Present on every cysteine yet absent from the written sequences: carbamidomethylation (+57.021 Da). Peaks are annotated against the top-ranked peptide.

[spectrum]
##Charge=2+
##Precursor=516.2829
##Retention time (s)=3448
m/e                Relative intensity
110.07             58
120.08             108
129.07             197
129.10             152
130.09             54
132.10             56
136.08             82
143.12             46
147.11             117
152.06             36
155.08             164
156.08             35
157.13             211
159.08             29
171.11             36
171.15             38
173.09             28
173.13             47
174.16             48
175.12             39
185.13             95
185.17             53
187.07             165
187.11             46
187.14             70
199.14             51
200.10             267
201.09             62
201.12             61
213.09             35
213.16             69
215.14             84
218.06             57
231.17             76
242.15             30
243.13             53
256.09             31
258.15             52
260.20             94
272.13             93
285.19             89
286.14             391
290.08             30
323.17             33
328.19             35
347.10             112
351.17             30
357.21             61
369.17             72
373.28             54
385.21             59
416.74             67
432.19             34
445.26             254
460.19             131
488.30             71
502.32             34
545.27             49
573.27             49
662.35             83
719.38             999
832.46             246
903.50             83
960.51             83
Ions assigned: 147.11 y1 +K; 260.20 y2 +L; 373.28 y3 +L; 502.32 y4 +E; 662.35 y5 +C; 719.38 y6 +G; 832.46 y7 +I; 416.74 y7++; 903.50 y8 +A; 960.51 y9 +G; 129.07 b2 +AG; 200.10 b3 +A; 129.10 y1-H2O; 130.09 y1-NH3; 323.17 y5-NH3++; 242.15 int GAI; 347.10 int GCE; 460.19 int IGCE
ID: AGAIGCELLK
Match confidence: secure
Mods: only the fixed ones
Chemical formula: C44H78N12O14S
Theoretical neutral mass: 1030.5481 Da
Precursor mass error: +3.0 ppm
Bond coverage: 9 of 9
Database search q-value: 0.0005
Neutral mass: 1030.551 Da
Order taken from the database: none

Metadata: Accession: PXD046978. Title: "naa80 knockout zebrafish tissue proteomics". The sample was taken from Danio rerio. Experimental condition: material: gut; genotype: wild type. Protease for the digest: trypsin. Fragmentation was carried out by HCD, with Orbitrap Exploris 480 as the instrument.